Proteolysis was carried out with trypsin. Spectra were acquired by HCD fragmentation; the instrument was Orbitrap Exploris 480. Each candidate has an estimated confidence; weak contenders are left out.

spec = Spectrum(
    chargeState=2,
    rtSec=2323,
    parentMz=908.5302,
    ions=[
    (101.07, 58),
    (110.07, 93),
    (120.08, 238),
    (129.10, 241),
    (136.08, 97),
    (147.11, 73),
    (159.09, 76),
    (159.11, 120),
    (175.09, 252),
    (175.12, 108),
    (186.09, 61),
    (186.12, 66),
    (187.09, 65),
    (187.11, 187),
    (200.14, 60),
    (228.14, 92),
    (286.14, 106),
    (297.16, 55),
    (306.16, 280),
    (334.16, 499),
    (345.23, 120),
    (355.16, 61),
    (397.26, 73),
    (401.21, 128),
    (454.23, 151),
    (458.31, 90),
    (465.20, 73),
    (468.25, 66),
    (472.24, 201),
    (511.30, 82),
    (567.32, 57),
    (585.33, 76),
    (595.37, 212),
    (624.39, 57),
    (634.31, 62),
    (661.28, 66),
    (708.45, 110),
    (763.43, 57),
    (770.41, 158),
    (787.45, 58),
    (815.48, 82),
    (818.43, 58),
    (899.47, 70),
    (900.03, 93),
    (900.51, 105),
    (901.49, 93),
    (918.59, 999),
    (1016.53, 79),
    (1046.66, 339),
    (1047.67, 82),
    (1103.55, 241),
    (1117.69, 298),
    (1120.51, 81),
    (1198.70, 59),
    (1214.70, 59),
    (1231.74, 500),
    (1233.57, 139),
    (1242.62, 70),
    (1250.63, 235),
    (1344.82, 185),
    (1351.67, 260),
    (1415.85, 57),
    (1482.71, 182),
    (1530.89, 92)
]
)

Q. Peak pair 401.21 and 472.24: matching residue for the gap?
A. The observed gap, 71.03, agrees with the residue mass of alanine (A), 71.04.

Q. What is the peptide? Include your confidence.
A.
  SVVDALNAQPLLHLGLR [99%]

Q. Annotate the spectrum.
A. 918.59 is y8; 1231.74 is y11; 1046.66 is y9; 1117.69 is y10; 595.37 is y5; 472.24 is b5; 187.11 is b2; 1344.82 is y12; 770.41 is b8; 454.23 is b5-H2O; 401.21 is b4; 345.23 is y3; 159.11 is a2; 708.45 is y6; 175.12 is y1; 286.14 is int(VDA); 900.03 is precursor-NH3(2+); 110.07 is Imm-H; 1530.89 is y14; 228.14 is int(LN); 458.31 is y4; 815.48 is y15(2+); 585.33 is b6; 186.09 is int(NA); 200.14 is int(LN-CO); 1214.70 is y11-NH3; 101.07 is Imm-Q; 567.32 is b6-H2O; 1415.85 is y13; 297.16 is int(AQP)
Probably co-isolated: FWMTFSDNYLNHLK (2+), giving 147.11 is y1; 334.16 is b2; 397.26 is y3; 465.20 is b3; 511.30 is y4; 787.45 is y6; 901.49 is y7; 1103.55 is y9; 1250.63 is y10; 1351.67 is y11; 1482.71 is y12